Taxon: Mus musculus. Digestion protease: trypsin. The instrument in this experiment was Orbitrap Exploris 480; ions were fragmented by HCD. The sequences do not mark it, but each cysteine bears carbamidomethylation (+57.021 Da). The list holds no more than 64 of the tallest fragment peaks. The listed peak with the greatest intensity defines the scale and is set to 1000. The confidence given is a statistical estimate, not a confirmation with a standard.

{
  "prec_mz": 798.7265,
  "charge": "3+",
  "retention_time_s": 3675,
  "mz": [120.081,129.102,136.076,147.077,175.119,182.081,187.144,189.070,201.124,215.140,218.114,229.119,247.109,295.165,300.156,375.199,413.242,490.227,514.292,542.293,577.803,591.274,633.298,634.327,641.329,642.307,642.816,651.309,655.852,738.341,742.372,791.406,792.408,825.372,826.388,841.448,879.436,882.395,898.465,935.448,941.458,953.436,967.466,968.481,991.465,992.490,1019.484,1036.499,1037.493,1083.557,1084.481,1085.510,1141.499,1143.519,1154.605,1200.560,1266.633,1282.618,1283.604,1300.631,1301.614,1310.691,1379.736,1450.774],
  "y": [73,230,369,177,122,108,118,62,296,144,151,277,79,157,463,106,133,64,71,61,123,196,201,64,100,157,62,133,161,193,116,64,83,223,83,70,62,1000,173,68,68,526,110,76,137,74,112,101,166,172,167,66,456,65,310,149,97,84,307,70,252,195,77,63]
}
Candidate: DIAITSDKPAAAVGMAGSFTDAER
Chance of being right: 99%
Competing matches: none
Modifications: none
From protein: Kinesin-1 heavy chain (Kif5b, Q61768)
Precursor neutral mass: 2393.158 Da
Order not shown by the fragments: D1-I2, S6-A11, A22-E23
Fragment matches: 882.395 y8+; 953.436 y9+; 300.156 b3+; 1141.499 y11+; 1154.605 b12+; 201.124 a2+; 229.119 b2+; 825.372 y7+; 591.274 y5+; 1310.691 b14+; 738.341 y6+; 1083.557 b11+; 1084.481 y10+; 1037.493 b22-NH3++; 655.852 b14++; 215.140 internal IT; 991.465 y20++; 413.242 b4+; 577.803 b12++; 175.119 y1+; 187.144 internal IT-CO; 375.199 y3+; 120.081 Imm-F; 514.292 b5+; 490.227 y4+; 189.070 internal GM; 542.293 b11++